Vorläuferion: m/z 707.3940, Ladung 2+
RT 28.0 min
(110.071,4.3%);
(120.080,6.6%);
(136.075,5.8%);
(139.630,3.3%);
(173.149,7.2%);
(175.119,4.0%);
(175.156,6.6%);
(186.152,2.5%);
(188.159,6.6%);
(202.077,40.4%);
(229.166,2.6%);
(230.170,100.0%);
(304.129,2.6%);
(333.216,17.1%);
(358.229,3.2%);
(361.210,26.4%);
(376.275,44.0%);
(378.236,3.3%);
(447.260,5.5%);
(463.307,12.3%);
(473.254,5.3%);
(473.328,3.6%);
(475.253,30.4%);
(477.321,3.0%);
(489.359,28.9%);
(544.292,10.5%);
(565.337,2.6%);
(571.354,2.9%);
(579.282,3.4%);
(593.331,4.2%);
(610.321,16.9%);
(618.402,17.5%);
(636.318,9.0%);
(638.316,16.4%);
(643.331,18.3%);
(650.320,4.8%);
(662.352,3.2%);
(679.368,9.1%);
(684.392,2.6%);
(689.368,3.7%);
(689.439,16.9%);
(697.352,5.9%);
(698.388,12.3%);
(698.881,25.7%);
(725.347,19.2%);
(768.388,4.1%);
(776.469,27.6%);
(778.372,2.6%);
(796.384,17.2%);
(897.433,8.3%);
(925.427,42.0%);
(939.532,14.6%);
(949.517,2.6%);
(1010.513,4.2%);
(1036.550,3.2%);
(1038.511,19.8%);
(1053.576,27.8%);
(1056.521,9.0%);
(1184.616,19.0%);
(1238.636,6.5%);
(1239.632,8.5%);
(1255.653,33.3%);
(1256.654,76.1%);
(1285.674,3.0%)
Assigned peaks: 376.28 [y1 +K(+229.16)] | 489.36 [y2 +L] | 618.40 [y3 +E] | 689.44 [y4 +A] | 776.47 [y5 +S] | 939.53 [y6 +Y] | 1053.58 [y7 +N] | 361.21 [b1 +(+229.16)-M] | 475.25 [b2 +N] | 638.32 [b3 +Y] | 725.35 [b4 +S] | 796.38 [b5 +A] | 925.43 [b6 +E] | 1038.51 [b7 +L] | 1036.55 [y7-NH3] | 778.37 [b5-H2O] | 333.22 [a1] | 447.26 [a2] | 610.32 [a3] | 697.35 [a4] | 768.39 [a5] | 897.43 [a6] | 1010.51 [a7] | 698.39 [p-H2O 2+] | 698.88 [p-NH3 2+] | 136.08 [imm. Y] | 230.17 [whole tag]
Call: (+229.16)-MNYSAELK(+229.16)
Match probability: 0.99
Modifications: a TMT 6/10/11-plex tag on the N-terminus and a TMT 6/10/11-plex tag on K8
Calculated monoisotopic mass: 1412.7739 Da
Backbone bonds with an ion: 7 of 7
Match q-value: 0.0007
Observed mass: 1412.773 Da
Residues the ladder does not order: none

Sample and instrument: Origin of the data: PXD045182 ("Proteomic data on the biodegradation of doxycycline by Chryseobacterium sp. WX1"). The sample was prepared from Chryseobacterium sp. P567. The sample: strain: WX1; material: cells; time: 24 h; medium: doxycycline degradation medium. The peptides come from proteins digested with trypsin. Precursors were fragmented using HCD; instrument: Orbitrap Exploris 480.